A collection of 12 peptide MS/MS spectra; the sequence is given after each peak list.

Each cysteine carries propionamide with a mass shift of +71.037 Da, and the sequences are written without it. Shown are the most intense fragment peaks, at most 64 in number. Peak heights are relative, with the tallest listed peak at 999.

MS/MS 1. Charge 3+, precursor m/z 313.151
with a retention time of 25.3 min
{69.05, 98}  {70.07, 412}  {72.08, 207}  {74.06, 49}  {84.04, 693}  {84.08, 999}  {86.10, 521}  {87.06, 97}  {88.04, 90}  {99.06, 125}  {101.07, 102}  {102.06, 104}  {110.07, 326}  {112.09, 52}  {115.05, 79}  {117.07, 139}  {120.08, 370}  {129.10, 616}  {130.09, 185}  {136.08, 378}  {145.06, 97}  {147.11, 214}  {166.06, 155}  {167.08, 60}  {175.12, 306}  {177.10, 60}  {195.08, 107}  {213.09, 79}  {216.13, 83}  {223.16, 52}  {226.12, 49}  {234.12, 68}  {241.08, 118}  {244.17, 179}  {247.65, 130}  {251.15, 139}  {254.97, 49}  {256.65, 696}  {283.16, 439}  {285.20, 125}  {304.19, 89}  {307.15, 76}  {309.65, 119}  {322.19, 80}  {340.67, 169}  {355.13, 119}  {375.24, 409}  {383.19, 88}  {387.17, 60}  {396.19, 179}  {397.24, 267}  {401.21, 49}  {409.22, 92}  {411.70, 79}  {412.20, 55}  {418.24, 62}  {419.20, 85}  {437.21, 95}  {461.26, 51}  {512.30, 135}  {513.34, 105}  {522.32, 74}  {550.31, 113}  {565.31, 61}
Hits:
- QEDFRDK, 99%
Assigned peaks:
ion	m/z
K-NH3 immonium	84.08
E-H2O immonium	84.04
y1-H2O	129.10
y4++	283.16
F immonium	120.08
y1	147.11
y1-NH3	130.09
y6-H2O++	396.19
y5++	340.67
b3-H2O	355.13
b2-NH3	241.08
E immonium	102.06
a1	101.07
D immonium	88.04
precursor-H2O+++	307.15
y3	418.24
y4	565.31
R-NH3 immonium	112.09
y1++	74.06
y3-NH3	401.21

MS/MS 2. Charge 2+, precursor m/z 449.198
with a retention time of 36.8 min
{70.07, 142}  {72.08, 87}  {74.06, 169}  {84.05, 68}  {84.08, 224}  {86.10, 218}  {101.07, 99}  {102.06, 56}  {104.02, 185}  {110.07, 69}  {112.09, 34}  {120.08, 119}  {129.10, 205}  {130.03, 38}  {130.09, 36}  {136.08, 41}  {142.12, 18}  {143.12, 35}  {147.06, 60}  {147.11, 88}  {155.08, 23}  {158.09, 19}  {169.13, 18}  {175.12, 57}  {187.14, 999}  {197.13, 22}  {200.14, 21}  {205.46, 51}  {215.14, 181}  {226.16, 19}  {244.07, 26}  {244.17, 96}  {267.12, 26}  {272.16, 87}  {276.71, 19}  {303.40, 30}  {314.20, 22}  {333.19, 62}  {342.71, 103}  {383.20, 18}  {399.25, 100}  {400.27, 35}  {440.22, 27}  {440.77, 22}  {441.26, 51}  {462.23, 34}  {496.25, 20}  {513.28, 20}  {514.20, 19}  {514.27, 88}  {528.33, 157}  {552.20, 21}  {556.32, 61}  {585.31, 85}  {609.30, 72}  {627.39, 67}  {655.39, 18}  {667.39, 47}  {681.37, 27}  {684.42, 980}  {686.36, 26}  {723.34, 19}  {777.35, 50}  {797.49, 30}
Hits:
- CNFESAR, 90%
Assigned peaks:
ion	m/z
F immonium	120.08
y5	609.30
E-H2O immonium	84.05
y3	333.19
a1	147.06
y1	175.12
E immonium	102.06
R-NH3 immonium	112.09
y4	462.23
y1-NH3	158.09
y6	723.34

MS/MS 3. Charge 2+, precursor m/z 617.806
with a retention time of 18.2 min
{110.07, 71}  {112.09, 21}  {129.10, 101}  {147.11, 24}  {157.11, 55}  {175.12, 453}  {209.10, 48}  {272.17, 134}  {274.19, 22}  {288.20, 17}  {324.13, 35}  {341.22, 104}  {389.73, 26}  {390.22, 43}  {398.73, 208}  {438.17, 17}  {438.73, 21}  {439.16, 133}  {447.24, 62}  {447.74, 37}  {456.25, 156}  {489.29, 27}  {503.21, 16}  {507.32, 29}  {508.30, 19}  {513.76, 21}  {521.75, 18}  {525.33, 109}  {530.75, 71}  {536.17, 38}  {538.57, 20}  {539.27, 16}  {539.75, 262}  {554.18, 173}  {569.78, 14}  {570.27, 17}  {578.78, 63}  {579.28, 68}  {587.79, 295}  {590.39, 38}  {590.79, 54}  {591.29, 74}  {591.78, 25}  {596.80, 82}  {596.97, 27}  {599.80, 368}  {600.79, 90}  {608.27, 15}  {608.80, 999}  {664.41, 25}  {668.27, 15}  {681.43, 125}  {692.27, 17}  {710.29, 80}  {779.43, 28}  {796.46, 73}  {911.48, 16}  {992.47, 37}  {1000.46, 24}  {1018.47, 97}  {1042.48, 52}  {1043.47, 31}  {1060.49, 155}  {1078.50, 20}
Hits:
- HADDDRPPRR, 99%
Assigned peaks:
ion	m/z
precursor-H2O++	608.80
y1	175.12
y6++	398.73
b5	554.18
y7++	456.25
b9	1060.49
b4	439.16
y5	681.43
y4	525.33
y5++	341.22
b6	710.29
y6	796.46
H immonium	110.07
b9++	530.75
y7-H2O++	447.24
y1-H2O	157.11
b9-H2O	1042.48
b2	209.10
y6-NH3++	390.22
b5-H2O	536.17
y7-NH3++	447.74
b3	324.13
b9-NH3	1043.47
y4-H2O	507.32
y6-NH3	779.43
y6-H2O++	389.73
y5-NH3	664.41
R-NH3 immonium	112.09
y8++	513.76
y4-NH3	508.30
b9-H2O++	521.75
b6-H2O	692.27
y7	911.48

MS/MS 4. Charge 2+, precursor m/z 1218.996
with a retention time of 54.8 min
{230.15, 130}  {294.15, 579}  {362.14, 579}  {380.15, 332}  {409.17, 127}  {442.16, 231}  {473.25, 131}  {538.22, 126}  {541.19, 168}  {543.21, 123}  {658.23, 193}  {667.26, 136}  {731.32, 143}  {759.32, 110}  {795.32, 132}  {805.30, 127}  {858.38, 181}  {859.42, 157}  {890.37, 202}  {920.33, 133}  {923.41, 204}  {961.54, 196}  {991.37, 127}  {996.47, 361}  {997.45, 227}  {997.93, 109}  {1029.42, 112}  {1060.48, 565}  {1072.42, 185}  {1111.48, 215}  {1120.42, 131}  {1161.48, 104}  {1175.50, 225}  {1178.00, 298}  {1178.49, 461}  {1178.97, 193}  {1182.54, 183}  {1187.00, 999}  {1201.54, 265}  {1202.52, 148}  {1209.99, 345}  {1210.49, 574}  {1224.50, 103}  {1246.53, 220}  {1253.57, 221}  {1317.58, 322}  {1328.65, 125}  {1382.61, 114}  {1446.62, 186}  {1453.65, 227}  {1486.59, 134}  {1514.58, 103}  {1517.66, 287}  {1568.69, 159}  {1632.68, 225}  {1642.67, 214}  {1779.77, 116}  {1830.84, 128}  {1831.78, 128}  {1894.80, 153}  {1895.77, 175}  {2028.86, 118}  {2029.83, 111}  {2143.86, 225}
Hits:
- DTYYDFDAEAADHKQEEDM[+15.9949]K, 99%
Assigned peaks:
ion	m/z
y2	294.15
b3-H2O	362.14
precursor-NH3++	1210.49
y8	1060.48
y8-CH4SO	996.47
precursor-H2O++	1209.99
b3	380.15
y11	1317.58
y13	1517.66
internal YYD	442.16
y13-CH4SO	1453.65
y14	1632.68
y9	1175.50
b18	2143.86
y11-CH4SO	1253.57
y10	1246.53
b14	1642.67
y7	923.41
y15++	890.37
b5	658.23
y12	1446.62
b18++	1072.42
y10-CH4SO	1182.54
y15-CH4SO++	858.38
internal YDFD	541.19
y14-CH4SO	1568.69
y7-CH4SO	859.42
y16	1894.80
y6-CH4SO	731.32
y5	667.26
b7	920.33
y6	795.32
b9	1120.42
y2-CH4SO	230.15
b6	805.30
b8	991.37
y3	409.17
y4	538.22
b4	543.21
y15	1779.77
y17++	1029.42
y13++	759.32
y19++	1161.48
b13	1514.58

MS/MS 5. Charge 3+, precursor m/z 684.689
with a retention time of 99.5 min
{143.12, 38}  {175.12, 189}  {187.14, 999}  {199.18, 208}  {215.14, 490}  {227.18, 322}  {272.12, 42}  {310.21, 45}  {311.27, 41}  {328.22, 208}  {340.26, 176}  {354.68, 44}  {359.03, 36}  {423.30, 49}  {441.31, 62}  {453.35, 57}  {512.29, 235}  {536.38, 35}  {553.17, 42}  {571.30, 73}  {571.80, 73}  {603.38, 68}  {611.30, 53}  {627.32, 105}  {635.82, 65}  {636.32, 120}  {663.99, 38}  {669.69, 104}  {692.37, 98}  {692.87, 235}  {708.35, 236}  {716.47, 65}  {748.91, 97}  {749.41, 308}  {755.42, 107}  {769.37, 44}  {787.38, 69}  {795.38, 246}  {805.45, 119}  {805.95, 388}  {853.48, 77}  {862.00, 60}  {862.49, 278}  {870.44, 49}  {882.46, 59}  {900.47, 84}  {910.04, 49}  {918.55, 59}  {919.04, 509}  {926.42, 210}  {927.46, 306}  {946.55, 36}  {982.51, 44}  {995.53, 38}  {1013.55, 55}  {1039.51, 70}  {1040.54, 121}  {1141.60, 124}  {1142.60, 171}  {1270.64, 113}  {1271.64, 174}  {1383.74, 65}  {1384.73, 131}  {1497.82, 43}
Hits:
- LSEQESLLLLMSPSMAFR, 90%
Assigned peaks:
ion	m/z
y7	795.38
y6	708.35
y8	926.42
y1	175.12
b8	900.47
y9	1039.51
b7	787.38
b8-H2O	882.46
b9	1013.55
y5	611.30
y6++	354.68
b7-H2O	769.37
b9-H2O	995.53

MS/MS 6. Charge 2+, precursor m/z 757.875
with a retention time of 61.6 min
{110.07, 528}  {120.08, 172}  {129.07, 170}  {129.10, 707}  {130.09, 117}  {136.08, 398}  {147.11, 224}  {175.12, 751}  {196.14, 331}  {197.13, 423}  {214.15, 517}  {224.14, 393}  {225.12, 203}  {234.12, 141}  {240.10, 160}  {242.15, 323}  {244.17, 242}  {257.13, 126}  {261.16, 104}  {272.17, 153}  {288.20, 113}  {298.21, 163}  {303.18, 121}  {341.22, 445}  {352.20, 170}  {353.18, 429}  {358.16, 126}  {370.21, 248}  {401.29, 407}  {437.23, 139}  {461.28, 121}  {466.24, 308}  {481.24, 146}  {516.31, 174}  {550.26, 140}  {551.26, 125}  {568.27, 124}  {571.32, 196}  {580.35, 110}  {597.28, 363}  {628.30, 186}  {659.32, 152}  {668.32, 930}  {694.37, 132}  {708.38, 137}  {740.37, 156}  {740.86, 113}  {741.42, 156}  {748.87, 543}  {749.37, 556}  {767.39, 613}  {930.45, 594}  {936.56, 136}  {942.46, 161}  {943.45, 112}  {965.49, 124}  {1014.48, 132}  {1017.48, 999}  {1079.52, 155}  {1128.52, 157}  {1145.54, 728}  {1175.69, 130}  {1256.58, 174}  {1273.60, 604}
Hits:
- QLQQSYVAMYQR, 99%
Assigned peaks:
ion	m/z
y8	1017.48
y5	668.32
y1	175.12
y9	1145.54
y6	767.39
y10	1273.60
y7	930.45
precursor-NH3++	749.37
precursor-H2O++	748.87
a2	214.15
b3-NH3	353.18
Y immonium	136.08
b2-H2O	224.14
y4	597.28
b2	242.15
y3	466.24
b3	370.21
b2-NH3	225.12
y10-H2O++	628.30
y10-NH3	1256.58
b3-H2O	352.20
y9-NH3	1128.52
b4-NH3	481.24
internal QQ	257.13
b5-NH3	568.27
y2	303.18

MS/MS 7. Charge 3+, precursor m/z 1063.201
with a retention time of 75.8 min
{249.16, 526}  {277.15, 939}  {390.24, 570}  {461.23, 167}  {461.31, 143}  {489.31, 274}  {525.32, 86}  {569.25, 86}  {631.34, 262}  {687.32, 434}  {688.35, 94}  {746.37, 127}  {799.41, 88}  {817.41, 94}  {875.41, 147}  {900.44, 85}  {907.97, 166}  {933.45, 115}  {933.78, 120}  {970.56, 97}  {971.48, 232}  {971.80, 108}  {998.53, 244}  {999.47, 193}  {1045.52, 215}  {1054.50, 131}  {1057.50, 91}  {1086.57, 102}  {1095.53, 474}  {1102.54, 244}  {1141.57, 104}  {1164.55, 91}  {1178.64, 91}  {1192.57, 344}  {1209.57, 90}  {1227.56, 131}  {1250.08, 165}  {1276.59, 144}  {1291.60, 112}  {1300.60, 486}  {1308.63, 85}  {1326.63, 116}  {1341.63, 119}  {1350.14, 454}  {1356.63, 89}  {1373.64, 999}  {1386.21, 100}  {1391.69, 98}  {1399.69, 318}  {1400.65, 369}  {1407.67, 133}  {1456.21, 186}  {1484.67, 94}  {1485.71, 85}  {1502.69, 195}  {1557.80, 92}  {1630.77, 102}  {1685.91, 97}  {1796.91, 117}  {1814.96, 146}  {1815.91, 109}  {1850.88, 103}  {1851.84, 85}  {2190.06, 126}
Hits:
- YLIVVTDGHPLEGYKEPCGGLEDAVNEAK, 99%
Assigned peaks:
ion	m/z
y13	1373.64
b2	277.15
b3	390.24
a2	249.16
y24++	1300.60
y20++	1095.53
y25++	1350.14
y13++	687.32
y22++	1192.57
y26++	1399.69
b4	489.31
y6	631.34
b9	998.53
y11	1102.54
y9-NH3	971.48
y10	1045.52
y14	1502.69
y27++	1456.21
y4	461.23
b16++	907.97
y23++	1250.08
y8	875.41
b16	1814.96
y12	1276.59
a4	461.31
y7	746.37
y20	2190.06
y25-NH3++	1341.63
b16-H2O	1796.91
y26+++	933.45
y24-H2O++	1291.60
y17	1850.88
y15	1630.77
b15	1685.91
y14-H2O	1484.67
b14	1557.80
y13-NH3	1356.63
b27++	1485.71

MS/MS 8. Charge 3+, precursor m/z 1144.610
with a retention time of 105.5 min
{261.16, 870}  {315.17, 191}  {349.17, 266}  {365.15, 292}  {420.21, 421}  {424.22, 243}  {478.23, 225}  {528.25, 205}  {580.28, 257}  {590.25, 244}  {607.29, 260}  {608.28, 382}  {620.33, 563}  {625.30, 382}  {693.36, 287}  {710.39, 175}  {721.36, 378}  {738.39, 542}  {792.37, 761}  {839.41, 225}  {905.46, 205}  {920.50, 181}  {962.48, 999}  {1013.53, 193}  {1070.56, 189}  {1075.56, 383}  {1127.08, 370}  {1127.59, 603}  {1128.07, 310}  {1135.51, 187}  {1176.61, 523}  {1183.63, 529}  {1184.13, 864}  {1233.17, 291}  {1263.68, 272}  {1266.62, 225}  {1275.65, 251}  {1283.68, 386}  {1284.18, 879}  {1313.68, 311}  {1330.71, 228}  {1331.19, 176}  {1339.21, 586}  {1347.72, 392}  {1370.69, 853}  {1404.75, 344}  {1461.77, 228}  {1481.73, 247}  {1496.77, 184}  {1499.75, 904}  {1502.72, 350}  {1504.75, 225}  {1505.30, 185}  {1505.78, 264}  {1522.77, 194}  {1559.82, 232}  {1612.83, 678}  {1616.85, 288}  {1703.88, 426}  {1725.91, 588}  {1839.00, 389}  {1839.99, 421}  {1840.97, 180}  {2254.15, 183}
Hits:
- LFYSNIQTVINNWLLIEGHTIGIGDSIADSK, 99%
Assigned peaks:
ion	m/z
y10	962.48
y15	1499.75
y24++ iso1	1284.18
b2	261.16
y22++ iso1	1184.13
y14	1370.69
y8	792.37
y16	1612.83
y21++ iso1	1127.59
y17	1725.91
y25-NH3++	1339.21
y6	620.33
b6	738.39
y22++	1183.63
y12	1176.61
y4	420.21
y25++	1347.72
y18	1839.00
y24++	1283.68
y11	1075.56
b5-NH3	608.28
b5	625.30
b6-NH3	721.36
y21++	1127.08
y13	1313.68
internal YSN	365.15
y23++	1233.17
y3	349.17
b5-H2O	607.29
y15-H2O	1481.73
b3	424.22
internal YSNI	478.23
y9	905.46
internal SNI	315.17
a6	710.39

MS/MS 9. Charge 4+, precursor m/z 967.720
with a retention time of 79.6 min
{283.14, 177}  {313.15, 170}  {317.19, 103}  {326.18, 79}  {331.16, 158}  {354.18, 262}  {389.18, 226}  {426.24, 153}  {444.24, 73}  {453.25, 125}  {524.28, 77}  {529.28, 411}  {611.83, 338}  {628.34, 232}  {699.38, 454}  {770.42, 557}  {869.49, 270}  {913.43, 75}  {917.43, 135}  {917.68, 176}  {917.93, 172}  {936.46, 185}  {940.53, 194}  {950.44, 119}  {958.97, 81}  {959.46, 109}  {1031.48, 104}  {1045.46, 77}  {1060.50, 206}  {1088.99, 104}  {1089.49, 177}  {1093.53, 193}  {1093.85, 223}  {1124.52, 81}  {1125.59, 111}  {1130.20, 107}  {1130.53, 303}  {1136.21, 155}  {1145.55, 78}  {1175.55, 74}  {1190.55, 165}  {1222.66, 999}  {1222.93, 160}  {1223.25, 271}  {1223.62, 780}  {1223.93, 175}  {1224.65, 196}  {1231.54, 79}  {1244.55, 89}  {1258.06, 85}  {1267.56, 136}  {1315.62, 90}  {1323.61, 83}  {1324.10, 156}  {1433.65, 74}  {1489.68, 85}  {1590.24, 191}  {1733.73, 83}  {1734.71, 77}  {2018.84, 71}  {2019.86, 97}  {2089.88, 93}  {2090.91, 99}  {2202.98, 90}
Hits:
- TQTLPSENSEESRVESTADDLGDALPGGAAVAAVPDAAR, 90%
Assigned peaks:
ion	m/z
y14	1222.66
y8	770.42
y7	699.38
y5	529.28
y14++	611.83
y9	869.49
internal PGGAA	354.18
y10	940.53
internal PGGA	283.14
b20++ iso1	1089.49
b3-H2O	313.15
b3	331.16
b25++ iso1	1324.10
b4-H2O	426.24
internal PGGAAV	453.25
b20++	1088.99
y3	317.19
b24-H2O++	1258.06
b25++	1323.61
b23++	1231.54
b5-NH3	524.28
b4	444.24

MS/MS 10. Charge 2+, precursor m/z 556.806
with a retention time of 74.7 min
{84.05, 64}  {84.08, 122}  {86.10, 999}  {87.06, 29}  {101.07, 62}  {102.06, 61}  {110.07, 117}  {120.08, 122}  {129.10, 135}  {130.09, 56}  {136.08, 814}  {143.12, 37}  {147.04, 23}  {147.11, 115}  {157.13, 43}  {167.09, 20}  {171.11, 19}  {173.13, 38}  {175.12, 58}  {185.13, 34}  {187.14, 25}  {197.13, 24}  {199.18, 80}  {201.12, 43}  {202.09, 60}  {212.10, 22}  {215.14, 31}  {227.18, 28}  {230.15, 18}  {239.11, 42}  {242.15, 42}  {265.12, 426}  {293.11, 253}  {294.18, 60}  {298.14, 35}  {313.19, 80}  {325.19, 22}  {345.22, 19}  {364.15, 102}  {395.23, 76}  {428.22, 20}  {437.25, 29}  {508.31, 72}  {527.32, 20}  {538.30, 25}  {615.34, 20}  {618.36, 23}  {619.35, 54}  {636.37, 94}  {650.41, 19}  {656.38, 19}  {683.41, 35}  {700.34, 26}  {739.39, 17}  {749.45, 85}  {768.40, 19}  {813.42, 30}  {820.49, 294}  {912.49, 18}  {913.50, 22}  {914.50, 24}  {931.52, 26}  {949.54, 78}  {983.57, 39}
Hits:
- YEAIQLTFK, 99%
Assigned peaks:
ion	m/z
L/I immonium	86.10
Y immonium	136.08
a2	265.12
y7	820.49
b2	293.11
y1-H2O	129.10
F immonium	120.08
K-NH3 immonium	84.08
y1	147.11
b3	364.15
y5	636.37
y6	749.45
internal AIQ	313.19
y8	949.54
y3	395.23
y4	508.31
E-H2O immonium	84.05
Q immonium	101.07
E immonium	102.06
y2	294.18
y1-NH3	130.09
y5-NH3	619.35
internal AI-CO	157.13
internal IQ	242.15
internal AI	185.13
internal LT	215.14
y8-H2O	931.52
internal LT-CO	187.14
internal LT-H2O	197.13
y5-H2O	618.36

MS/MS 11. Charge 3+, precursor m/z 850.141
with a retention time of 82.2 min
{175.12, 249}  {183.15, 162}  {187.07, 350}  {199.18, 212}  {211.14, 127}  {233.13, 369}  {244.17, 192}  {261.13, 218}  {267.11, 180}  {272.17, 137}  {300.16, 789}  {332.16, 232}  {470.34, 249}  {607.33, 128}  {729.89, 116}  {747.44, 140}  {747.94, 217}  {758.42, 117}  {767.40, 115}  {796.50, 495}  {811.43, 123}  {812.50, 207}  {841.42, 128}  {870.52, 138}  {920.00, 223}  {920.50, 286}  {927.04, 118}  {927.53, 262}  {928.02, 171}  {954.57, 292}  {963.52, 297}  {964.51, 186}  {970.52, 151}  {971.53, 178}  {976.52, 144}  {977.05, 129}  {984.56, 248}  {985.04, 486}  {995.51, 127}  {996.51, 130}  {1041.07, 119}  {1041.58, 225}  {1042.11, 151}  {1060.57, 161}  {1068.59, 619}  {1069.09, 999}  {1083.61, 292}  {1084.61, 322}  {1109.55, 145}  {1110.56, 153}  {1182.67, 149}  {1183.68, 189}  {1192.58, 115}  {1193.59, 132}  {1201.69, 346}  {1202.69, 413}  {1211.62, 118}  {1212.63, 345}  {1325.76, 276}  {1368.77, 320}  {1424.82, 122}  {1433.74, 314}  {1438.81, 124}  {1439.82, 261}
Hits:
- GELIPISPSTEVGGSGIGTPPSVLKR, 90%
Assigned peaks:
ion	m/z
y22++ iso1	1069.09
b3	300.16
y22++	1068.59
y7	796.50
b2	187.07
y20++	963.52
y9	954.57
y19++ iso1	920.50
y14	1325.76
y1	175.12
y19++	920.00
y15	1424.82

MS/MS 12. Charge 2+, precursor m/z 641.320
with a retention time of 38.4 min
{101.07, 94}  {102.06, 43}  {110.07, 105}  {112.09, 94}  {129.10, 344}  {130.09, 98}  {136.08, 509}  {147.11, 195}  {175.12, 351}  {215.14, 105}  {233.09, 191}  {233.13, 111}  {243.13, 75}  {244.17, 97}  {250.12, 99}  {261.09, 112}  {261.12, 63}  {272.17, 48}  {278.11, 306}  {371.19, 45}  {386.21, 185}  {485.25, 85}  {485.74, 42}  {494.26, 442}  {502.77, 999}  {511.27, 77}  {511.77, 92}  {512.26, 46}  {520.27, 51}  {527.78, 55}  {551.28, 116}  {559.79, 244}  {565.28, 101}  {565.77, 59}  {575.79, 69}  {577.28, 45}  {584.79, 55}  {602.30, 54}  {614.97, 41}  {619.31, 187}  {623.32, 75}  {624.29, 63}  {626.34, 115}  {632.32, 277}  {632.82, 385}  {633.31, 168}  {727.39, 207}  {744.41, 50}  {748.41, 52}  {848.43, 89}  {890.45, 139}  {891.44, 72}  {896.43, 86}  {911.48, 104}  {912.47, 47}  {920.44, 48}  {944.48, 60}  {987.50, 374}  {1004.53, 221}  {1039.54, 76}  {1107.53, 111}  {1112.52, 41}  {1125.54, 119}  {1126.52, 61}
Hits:
- YNPYTTRPNR, 99%
Assigned peaks:
ion	m/z
y8++	502.77
Y immonium	136.08
y8-NH3++	494.26
y8-NH3	987.50
y1	175.12
b2	278.11
precursor-H2O++	632.32
y9++	559.79
y8	1004.53
y6-NH3	727.39
y3	386.21
y7-NH3	890.45
y9-NH3++	551.28
y5-NH3	626.34
b2-NH3	261.09
internal PY-CO	233.13
b9	1107.53
a2	250.12
R-NH3 immonium	112.09
b7	896.43
internal PY	261.12
y6	744.41

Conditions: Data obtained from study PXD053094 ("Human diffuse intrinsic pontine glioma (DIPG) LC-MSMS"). In terms of species, the sample is from Homo sapiens. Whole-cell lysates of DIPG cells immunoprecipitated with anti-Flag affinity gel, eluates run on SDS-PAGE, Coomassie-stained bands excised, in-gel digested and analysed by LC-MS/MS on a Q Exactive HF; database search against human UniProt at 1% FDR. Sample conditions: material: anti-Flag immunoprecipitate from whole-cell lysate; extract: Flag affinity pull-down, SDS-PAGE gel bands. Proteolysis: trypsin. Spectra from Q Exactive HF, fragmentation method HCD.